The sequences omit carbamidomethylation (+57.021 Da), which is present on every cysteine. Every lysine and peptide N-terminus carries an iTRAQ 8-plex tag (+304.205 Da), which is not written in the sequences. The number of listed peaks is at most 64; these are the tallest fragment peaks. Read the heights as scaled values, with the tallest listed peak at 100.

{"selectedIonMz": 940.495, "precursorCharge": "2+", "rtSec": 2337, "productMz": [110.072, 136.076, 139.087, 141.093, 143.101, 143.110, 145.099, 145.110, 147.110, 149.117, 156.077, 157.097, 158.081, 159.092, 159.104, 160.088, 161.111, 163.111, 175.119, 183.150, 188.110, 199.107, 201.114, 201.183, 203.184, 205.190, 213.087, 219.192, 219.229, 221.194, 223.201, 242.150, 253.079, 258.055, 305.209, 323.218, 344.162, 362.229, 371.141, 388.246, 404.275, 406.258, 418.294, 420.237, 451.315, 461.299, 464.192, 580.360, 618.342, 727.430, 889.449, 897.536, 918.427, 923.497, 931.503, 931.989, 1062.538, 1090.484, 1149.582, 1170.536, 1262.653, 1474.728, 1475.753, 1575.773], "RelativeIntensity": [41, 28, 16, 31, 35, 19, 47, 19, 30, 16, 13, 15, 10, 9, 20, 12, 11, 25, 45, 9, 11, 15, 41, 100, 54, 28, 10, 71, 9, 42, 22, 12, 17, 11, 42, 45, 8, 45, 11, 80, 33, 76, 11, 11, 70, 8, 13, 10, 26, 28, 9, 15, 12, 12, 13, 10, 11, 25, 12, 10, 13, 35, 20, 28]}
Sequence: TPDISGYDFEK
Confidence: 99%
Molecular formula: C71[13C]14H130N18[15N]2O27
Calculated monoisotopic mass: 1878.9825 Da
Share of listed intensity explained: 20%
Backbone bonds with an ion: 7 of 10
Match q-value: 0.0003
Protein match: xanthine dehydrogenase (C7M84_003031, A0A3R7P891)
Taxon: Penaeus vannamei
Order not shown by the fragments: P2-D3, G6-D8
Peak identities: 136.076 (Y immonium); 406.258 (b1); 451.315 (y1); 580.360 (y2); 618.342 (b3); 727.430 (y3); 931.503 (p-H2O^2); 931.989 (p-NH3^2); 1062.538 (y6); 1149.582 (y7); 1262.653 (y8); 1474.728 (y10)

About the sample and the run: The sample was obtained from Penaeus vannamei. Shrimp (Penaeus vannamei) were injected with dsRNA against interferon regulatory factor (PvIRF) or control EGFP dsRNA, then infected with white spot syndrome virus 12 h later. Hepatopancreas was collected 12 h after infection, pooled into three subgroups per group, and profiled by iTRAQ quantitative proteomics. Recorded for this sample: material: hepatopancreas; treatment: white spot syndrome virus infection; time: 12 h post infection. Proteolysis: trypsin. The mass spectrometer was Q Exactive HF.